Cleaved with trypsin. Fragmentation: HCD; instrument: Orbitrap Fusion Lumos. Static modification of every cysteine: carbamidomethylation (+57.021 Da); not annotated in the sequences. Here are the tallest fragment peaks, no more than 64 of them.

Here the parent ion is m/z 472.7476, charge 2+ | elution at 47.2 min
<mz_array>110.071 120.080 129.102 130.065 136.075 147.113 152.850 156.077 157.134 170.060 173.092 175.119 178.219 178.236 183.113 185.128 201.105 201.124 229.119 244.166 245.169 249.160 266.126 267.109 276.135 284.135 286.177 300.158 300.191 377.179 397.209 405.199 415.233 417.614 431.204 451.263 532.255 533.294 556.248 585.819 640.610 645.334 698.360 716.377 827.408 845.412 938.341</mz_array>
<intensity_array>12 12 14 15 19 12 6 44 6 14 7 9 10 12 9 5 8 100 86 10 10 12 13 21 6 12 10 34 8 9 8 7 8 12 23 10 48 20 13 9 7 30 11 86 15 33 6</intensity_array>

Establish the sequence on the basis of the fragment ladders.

Precursor (2+) at m/z 472.7476: neutral mass 943.481 Da.

y series | from C-terminus | start H2O + H+ (19.018):
y1 156.077: +137.059 = H
y2 284.135: +128.058 = Q
y3 431.204: +147.069 = F
y4 532.255: +101.051 = T
y5 645.334: +113.079 = L/I
y6 716.377: +71.043 = A
y7 845.412: +129.035 = E
Spacing between the final y ion and MH+: 99.08 = V

Beginning at a proton (1.007), read the b ions from the N-terminus:
b2 229.119: +228.112 = a gap that may be D + L/I, or E + V, or M + P (this step gives no order)
b3 300.158: +71.039 = A

The peptide VEALTFQH is the match, with a theoretical mass of 943.476 Da. The masses do not tell L from I, so that choice is not read from the ladders.

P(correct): 0.99
Ion assignments: 156.077 (y1 +H), 284.135 (y2 +Q), 431.204 (y3 +F), 532.255 (y4 +T), 645.334 (y5 +L), 716.377 (y6 +A), 845.412 (y7 +E), 229.119 (b2 +VE), 300.158 (b3 +A), 266.126 (y2-H2O), 267.109 (y2-NH3), 698.360 (y6-H2O), 827.408 (y7-H2O), 201.124 (a2), 157.134 (internal AL-CO), 185.128 (internal AL), 276.135 (internal FQ), 286.177 (internal ALT), 110.071 (immonium H), 120.080 (immonium F)